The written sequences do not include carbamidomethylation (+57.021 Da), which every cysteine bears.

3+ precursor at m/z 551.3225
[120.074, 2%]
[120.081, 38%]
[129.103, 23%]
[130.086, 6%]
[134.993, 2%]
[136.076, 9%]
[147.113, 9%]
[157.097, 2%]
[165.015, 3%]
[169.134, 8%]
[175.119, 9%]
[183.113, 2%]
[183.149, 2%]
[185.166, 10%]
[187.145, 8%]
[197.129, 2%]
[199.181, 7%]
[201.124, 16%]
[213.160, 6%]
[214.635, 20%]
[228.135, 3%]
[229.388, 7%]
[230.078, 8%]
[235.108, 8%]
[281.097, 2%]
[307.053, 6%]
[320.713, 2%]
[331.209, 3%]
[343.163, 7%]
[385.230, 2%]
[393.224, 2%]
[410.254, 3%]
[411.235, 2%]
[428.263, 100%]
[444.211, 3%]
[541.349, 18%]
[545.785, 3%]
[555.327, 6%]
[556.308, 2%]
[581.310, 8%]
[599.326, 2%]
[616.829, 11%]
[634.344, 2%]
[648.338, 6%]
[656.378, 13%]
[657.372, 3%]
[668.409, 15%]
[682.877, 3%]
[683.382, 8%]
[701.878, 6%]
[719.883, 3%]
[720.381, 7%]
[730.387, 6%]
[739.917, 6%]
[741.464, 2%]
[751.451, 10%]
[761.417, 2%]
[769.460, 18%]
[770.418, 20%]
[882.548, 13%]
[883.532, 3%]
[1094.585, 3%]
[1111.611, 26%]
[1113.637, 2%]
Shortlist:
* GVLRQ[+0.9840]ITLNDLPVGR | firm
Calculated mass: 1650.9417 Da
Error: +2.4 ppm
Matched intensity: 66%
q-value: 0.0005
Protein match: Peroxiredoxin-4 (Prdx4, O08807)
Residues: 212-226
Precursor neutral mass: 1650.946 Da
Peak assignments: 175.12 (y1); 331.21 (y3); 428.26 (y4); 214.64 (y4^2+); 541.35 (y5); 656.38 (y6); 770.42 (y7); 157.10 (b2); 555.33 (b5); 668.41 (b6); 769.46 (b7); 385.23 (b7^2+); 882.55 (b8); 1111.61 (b10); 556.31 (b10^2+); 410.25 (y4-18); 411.24 (y4-17); 682.88 (y12-18^2+); 683.38 (y12-17^2+); 739.92 (y13-17^2+); 751.45 (b7-18); 1094.59 (b10-17); 129.10 (a2); 741.46 (a7); 169.13 (int(PV-28)); 185.17 (int(VL-28)); 197.13 (int(PV)); 213.16 (int(VL)); 228.14 (int(LN)); 230.08 (int(ND)); 343.16 (int(LND)); 444.21 (int(TLND))

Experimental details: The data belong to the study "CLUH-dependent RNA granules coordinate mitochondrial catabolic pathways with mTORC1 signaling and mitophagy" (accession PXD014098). Derived from Mus musculus. Proteins extracted in 4% SDS, acetone precipitated, reduced/alkylated, LysC/trypsin digested, SDB-RPS StageTip desalted; Easy nLC 1000 with 50 cm C18 column, 240 min gradient, Q Exactive Plus DDA top10 HCD; MaxQuant LFQ. Experimental condition: material: primary hepatocytes; genotype: liver-specific Cluh knockout. enzyme=trypsin. Precursor fragmentation: HCD.